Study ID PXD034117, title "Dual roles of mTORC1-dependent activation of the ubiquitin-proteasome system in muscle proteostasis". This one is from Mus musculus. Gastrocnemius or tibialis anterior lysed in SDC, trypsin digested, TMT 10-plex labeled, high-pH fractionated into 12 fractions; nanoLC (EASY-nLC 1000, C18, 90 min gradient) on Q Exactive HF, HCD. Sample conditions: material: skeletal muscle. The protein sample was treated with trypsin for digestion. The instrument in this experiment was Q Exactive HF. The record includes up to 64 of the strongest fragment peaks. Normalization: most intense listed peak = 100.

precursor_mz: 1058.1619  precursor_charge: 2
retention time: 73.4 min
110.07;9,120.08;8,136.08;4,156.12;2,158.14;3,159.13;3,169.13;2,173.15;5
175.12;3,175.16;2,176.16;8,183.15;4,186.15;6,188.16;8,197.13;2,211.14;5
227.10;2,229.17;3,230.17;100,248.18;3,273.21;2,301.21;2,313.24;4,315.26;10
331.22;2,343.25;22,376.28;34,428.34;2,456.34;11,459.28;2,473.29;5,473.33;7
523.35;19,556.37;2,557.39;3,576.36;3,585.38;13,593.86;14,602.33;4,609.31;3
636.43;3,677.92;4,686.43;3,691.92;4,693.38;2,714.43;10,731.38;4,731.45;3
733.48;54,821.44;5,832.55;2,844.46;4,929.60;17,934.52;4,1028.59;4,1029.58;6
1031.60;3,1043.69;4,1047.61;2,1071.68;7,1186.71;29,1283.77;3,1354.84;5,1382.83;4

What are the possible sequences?
(+229.16)-LLEEK(+229.16)DPVPLFK(+229.16)
How sure: confident

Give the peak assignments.
376.28 -> y_1, 523.35 -> y_2, 636.43 -> y_3, 733.48 -> y_4, 832.55 -> y_5, 929.60 -> y_6, 343.25 -> b_1, 456.34 -> b_2, 585.38 -> b_3, 714.43 -> b_4, 1071.68 -> b_5, 1186.71 -> b_6, 593.86 -> b_6^2, 1283.77 -> b_7, 1382.83 -> b_8, 691.92 -> b_8^2, 315.26 -> a_1, 428.34 -> a_2, 557.39 -> a_3, 686.43 -> a_4, 1043.69 -> a_5, 1354.84 -> a_8, 169.13 -> int PV-28, 183.15 -> int PL-28, 197.13 -> int PV, 211.14 -> int PL, 473.29 -> int K(+229.16)D, 602.33 -> int EK(+229.16)D, 731.38 -> int EEK(+229.16)D, 120.08 -> immonium F, 230.17 -> whole tag

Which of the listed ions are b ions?
b1, b2, b3, b4, b5, b6, b7 and b8.

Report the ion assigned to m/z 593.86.
m/z 593.86: b_6^2, the first 6 residues (LLEEKD), charge 2+.

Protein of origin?
Large ribosomal subunit protein bL28m (Mrpl28, Q9D1B9), residues 217 to 228.